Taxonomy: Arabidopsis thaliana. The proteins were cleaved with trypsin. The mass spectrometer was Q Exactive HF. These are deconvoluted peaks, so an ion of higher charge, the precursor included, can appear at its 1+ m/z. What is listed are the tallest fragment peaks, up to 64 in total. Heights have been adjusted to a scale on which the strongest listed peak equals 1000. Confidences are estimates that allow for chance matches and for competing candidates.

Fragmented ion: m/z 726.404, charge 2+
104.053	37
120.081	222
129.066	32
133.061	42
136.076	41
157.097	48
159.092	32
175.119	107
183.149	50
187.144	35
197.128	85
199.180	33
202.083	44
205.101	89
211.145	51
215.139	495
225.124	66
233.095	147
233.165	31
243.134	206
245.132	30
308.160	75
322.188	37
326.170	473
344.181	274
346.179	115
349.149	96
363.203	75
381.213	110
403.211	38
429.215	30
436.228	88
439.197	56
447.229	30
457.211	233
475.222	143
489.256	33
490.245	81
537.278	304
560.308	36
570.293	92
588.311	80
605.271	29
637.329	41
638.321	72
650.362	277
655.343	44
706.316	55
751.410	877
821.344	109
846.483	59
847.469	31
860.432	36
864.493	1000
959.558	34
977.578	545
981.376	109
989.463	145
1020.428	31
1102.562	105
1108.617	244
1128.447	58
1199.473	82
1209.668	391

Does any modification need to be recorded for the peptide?
No modifications to list.

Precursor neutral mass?
In daltons, 1450.793, from (m/z − 1.00728) × 2.

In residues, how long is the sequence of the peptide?
Residue count: 12.

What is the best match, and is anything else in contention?
  EITMLLTLTNFR (near certain, 99%)

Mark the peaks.
ion	m/z
y7+	864.49
y6+	751.41
y8+	977.58
a2+	215.14
b3-H2O+	326.17
y10+	1209.67
y4+	537.28
y5+	650.36
b3+	344.18
y9+	1108.62
b4-H2O+	457.21
imm(F)	120.08
b2+	243.13
internal TM	233.10
b4+	475.22
internal ITM	346.18
y1+	175.12
b5-H2O+	570.29
internal TM-CO	205.10
y3+	436.23
b5+	588.31
b2-H2O+	225.12
y7-H2O+	846.48
y2+	322.19
imm(M)	104.05
a5+	560.31
y8-H2O+	959.56
y7-NH3+	847.47
internal ML	245.13
a4+	447.23

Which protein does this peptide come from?
Topless-related protein 4 (TPR4, Q27GK7), residues 114 to 125; the same sequence is also encoded elsewhere (other genes: 2).

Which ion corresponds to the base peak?
m/z 864.493 is due to y7+, that is, the last 7 residues (LTLTNFR), charge 1+.

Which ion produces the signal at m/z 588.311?
Identity of m/z 588.311: b5+ - the first 5 residues (EITML), charge 1+.